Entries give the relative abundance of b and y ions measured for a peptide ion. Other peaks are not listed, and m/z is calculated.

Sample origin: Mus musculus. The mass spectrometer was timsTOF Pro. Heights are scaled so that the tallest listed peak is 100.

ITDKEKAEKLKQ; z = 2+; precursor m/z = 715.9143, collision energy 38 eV
* 388.2554 [34%] (y3)
* 458.2609 [29%] (b4)
* 516.3504 [35%] (y4)
* 587.3035 [100%] (b5)
* 645.3930 [34%] (y5)
* 715.3985 [55%] (b6)
* 716.4301 [55%] (y6)
* 786.4356 [13%] (b7)
* 844.5251 [22%] (y7)
* 915.4782 [14%] (b8)
* 973.5677 [16%] (y8)
* 1043.5731 [39%] (b9)
* 1101.6626 [55%] (y9)

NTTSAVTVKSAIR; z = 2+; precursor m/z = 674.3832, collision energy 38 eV
* 317.1456 [32%] (b3)
* 359.2401 [37%] (y3)
* 404.1776 [31%] (b4)
* 446.2722 [27%] (y4)
* 475.2147 [50%] (b5)
* 574.2831 [25%] (b6)
* 574.3671 [77%] (y5)
* 673.4355 [49%] (y6)
* 675.3308 [32%] (b7)
* 774.3992 [32%] (b8)
* 774.4832 [100%] (y7)
* 873.5516 [66%] (y8)
* 944.5887 [55%] (y9)
* 989.5262 [34%] (b10)
* 1031.6207 [63%] (y10)
* 1060.5634 [29%] (b11)

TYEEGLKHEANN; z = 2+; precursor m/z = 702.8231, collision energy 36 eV
* 318.1408 [100%] (y3)
* 394.1609 [49%] (b3)
* 447.1834 [80%] (y4)
* 523.2035 [76%] (b4)
* 580.2249 [48%] (b5)
* 584.2423 [90%] (y5)
* 712.3373 [58%] (y6)
* 821.4040 [33%] (b7)
* 825.4213 [75%] (y7)
* 882.4428 [49%] (y8)
* 958.4629 [38%] (b8)
* 1011.4854 [53%] (y9)
* 1087.5055 [68%] (b9)

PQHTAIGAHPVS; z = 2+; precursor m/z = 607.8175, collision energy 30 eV
* 302.1711 [100%] (y3)
* 363.1775 [96%] (b3)
* 439.2299 [18%] (y4)
* 535.2623 [32%] (b5)
* 567.2885 [47%] (y6)
* 648.3464 [44%] (b6)
* 680.3726 [9%] (y7)
* 705.3679 [27%] (b7)
* 751.4097 [46%] (y8)
* 776.4050 [30%] (b8)
* 852.4574 [48%] (y9)
* 913.4639 [59%] (b9)
* 989.5163 [52%] (y10)

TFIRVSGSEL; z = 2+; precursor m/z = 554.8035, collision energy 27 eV
* 405.1980 [76%] (y4)
* 492.2300 [72%] (y5)
* 518.3085 [100%] (b4)
* 591.2985 [25%] (y6)
* 617.3770 [87%] (b5)
* 704.4090 [84%] (b6)
* 761.4305 [76%] (b7)
* 848.4625 [53%] (b8)
* 860.4836 [68%] (y8)
* 977.5051 [55%] (b9)

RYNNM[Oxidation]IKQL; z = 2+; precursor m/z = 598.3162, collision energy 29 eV
* 388.2554 [100%] (y3)
* 548.2576 [95%] (b4)
* 695.2930 [81%] (b5)
* 762.4178 [58%] (y6)
* 808.3770 [72%] (b6)
* 876.4608 [80%] (y7)
* 936.4720 [34%] (b7)

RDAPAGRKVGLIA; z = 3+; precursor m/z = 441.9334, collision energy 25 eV
* 343.1725 [7%] (b3)
* 362.6961 [11%] (b7^2)
* 426.7436 [6%] (b8^2)
* 476.2778 [12%] (b9^2)
* 504.7885 [27%] (b10^2)
* 511.2623 [6%] (b5)
* 526.8324 [7%] (y11^2)
* 561.3306 [100%] (b11^2)
* 568.2838 [5%] (b6)
* 584.3458 [8%] (y12^2)
* 600.4079 [6%] (y6)
* 617.8726 [7%] (b12^2)
* 724.3849 [12%] (b7)
* 813.5305 [7%] (y8)
* 852.4799 [7%] (b8)
* 981.6204 [2%] (y10)
* 1008.5698 [5%] (b10)

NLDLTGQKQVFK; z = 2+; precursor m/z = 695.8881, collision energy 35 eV
* 343.1612 [55%] (b3)
* 393.2496 [49%] (y3)
* 456.2453 [62%] (b4)
* 521.3082 [53%] (y4)
* 557.2930 [51%] (b5)
* 649.4032 [65%] (y5)
* 742.3730 [53%] (b7)
* 777.4617 [23%] (y6)
* 834.4832 [100%] (y7)
* 870.4680 [14%] (b8)
* 935.5309 [80%] (y8)
* 998.5266 [66%] (b9)
* 1048.6150 [75%] (y9)
* 1097.5950 [57%] (b10)

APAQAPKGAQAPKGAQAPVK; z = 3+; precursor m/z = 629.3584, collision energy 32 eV
* 343.2340 [46%] (y3)
* 368.1928 [72%] (b4)
* 414.2711 [58%] (y4)
* 439.2299 [32%] (b5)
* 448.2716 [42%] (y9^2)
* 460.7511 [15%] (b10^2)
* 544.7960 [32%] (b12^2)
* 611.8488 [41%] (y13^2)
* 724.4226 [100%] (y15^2)
* 736.9020 [32%] (b16^2)
* 759.9412 [39%] (y16^2)
* 772.4206 [32%] (b17^2)
* 792.4363 [24%] (b9)
* 823.9705 [15%] (y17^2)
* 859.4890 [34%] (y18^2)
* 870.4812 [49%] (b19^2)
* 895.5359 [28%] (y9)
* 908.0154 [42%] (y19^2)
* 920.4949 [35%] (b10)
* 991.5320 [30%] (b11)

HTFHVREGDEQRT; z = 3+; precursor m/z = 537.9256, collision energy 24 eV
* 386.1823 [27%] (b3)
* 404.2252 [23%] (y3)
* 523.2412 [28%] (b4)
* 533.2678 [29%] (y4)
* 540.2545 [46%] (b9^2)
* 604.7758 [9%] (b10^2)
* 613.7972 [29%] (y10^2)
* 687.3315 [55%] (y11^2)
* 737.8553 [100%] (y12^2)